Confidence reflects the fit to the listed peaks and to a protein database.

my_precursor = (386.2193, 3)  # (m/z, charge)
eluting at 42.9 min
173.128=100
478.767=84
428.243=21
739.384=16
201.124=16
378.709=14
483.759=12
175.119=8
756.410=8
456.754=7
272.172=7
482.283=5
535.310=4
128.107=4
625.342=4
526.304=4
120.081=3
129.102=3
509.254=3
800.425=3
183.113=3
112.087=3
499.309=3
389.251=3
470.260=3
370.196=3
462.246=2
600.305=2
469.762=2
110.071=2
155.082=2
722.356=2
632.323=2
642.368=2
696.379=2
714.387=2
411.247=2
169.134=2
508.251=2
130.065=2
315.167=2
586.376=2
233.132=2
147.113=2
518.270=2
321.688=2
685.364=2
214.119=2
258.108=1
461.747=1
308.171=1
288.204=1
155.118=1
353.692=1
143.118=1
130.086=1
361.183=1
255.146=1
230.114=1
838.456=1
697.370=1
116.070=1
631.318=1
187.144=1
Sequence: SLTVNE(me)ARPR, 90%
Chemical formula: C48H85N17O16
Calculated mass: 1155.6360 Da
Precursor error: +0.0 ppm
Backbone bonds with an ion: 8 of 9
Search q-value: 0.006
Residues the ladder does not order: A7-R8
Fragment annotation:
- y(1), 175.12
- y(2), 272.17
- y(4), 499.31
- y(5), 642.37
- y(5)²⁺, 321.69
- y(6), 756.41
- y(6)²⁺, 378.71
- y(7)²⁺, 428.24
- y(8)²⁺, 478.77
- y(9)²⁺, 535.31
- b(2), 201.12
- y(2)-NH3, 255.15
- y(3)-NH3, 411.25
- y(4)-NH3, 482.28
- y(5)-NH3, 625.34
- y(6)-NH3, 739.38
- y(6)-NH3²⁺, 370.20
- y(7)-NH3, 838.46
- y(8)-H2O²⁺, 469.76
- y(9)-H2O²⁺, 526.30
- b(2)-H2O, 183.11
- a(2), 173.13
- int VN, 214.12
- int NE(me)-CO, 230.11
- int NE(me), 258.11
- int TVN, 315.17
- imm. R-NH3, 112.09
- y(8)-H2O²⁺ iso1, 470.26

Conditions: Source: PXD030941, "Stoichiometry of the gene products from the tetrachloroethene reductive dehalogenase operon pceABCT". Species sampled: Dehalobacter restrictus. Proteolysis was carried out with trypsin. Mass spectrometer: Orbitrap Exploris 480. Fragmentation method: HCD.